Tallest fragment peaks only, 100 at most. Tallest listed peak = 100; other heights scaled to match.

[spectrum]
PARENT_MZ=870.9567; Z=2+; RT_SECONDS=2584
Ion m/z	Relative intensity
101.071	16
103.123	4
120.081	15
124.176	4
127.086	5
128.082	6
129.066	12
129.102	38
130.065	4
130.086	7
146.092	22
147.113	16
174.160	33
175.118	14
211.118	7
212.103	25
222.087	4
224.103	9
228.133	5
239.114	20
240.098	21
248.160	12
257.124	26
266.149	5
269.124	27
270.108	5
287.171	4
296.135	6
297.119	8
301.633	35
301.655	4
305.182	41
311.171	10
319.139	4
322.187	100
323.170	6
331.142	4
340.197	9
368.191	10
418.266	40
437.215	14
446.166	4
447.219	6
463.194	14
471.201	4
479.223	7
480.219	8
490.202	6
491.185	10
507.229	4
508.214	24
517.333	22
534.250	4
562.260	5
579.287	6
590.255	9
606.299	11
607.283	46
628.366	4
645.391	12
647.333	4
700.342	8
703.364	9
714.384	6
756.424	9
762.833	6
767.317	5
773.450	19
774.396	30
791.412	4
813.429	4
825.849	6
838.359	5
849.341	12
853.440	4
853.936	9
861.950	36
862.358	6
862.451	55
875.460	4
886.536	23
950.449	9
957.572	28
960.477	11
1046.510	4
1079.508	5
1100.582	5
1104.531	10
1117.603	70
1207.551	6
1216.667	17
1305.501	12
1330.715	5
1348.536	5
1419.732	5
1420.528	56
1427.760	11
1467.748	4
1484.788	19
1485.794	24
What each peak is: 101.071 a1, 129.102 y1-H2O, 130.086 y1-NH3, 147.113 y1, 212.103 int(PN), 228.133 int(QV), 239.114 b2-H2O, 240.098 b2-NH3, 248.160 y2, 257.124 b2, 269.124 int(GPN), 287.171 y3-H2O, 296.135 b3-H2O, 297.119 b3-NH3, 305.182 y3, 311.171 int(PNV), 331.142 int(VC[Carbamidomethyl]A), 368.191 int(GPNV), 418.266 y4, 471.201 int(PNVC[Carbamidomethyl]), 507.229 b5-H2O, 508.214 b5-NH3, 517.333 y5, 606.299 b6-H2O, 607.283 b6-NH3, 628.366 y6-NH3, 645.391 y6, 714.384 y13^2, 756.424 y7-NH3, 767.317 b7-NH3, 773.450 y7, 861.950 precursor-H2O^2, 862.451 precursor-H2O^2+i, 886.536 y8, 950.449 b9-H2O, 957.572 y9, 1100.582 y10-NH3, 1117.603 y10, 1207.551 b11-NH3, 1216.667 y11, 1330.715 y12, 1427.760 y13, 1467.748 y14-NH3, 1484.788 y14, 1485.794 y14+i
Candidates:
- QQGPNVC[Carbamidomethyl]ALQQVLGTK (0.99)
Modifications: carbamidomethylation on C7; Stretches of unproven order: none

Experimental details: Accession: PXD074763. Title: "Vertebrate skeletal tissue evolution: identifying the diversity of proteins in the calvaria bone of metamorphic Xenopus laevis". The sample originates from Xenopus laevis. The study characterises the protein composition of calvaria (frontoparietal) bone from metamorphic Xenopus laevis tadpoles, to compare variation between sister proteins produced by gene duplication. Bone matrix proteins were extracted sequentially with guanidine (E1) and then EDTA (E2) and analysed by shotgun proteomics. Recorded for this sample: material: calvaria bone (frontoparietal); time: stage NF60 (metamorphic tadpole). Proteolysis: trypsin. Instrument: Q Exactive HF-X; fragmentation: HCD.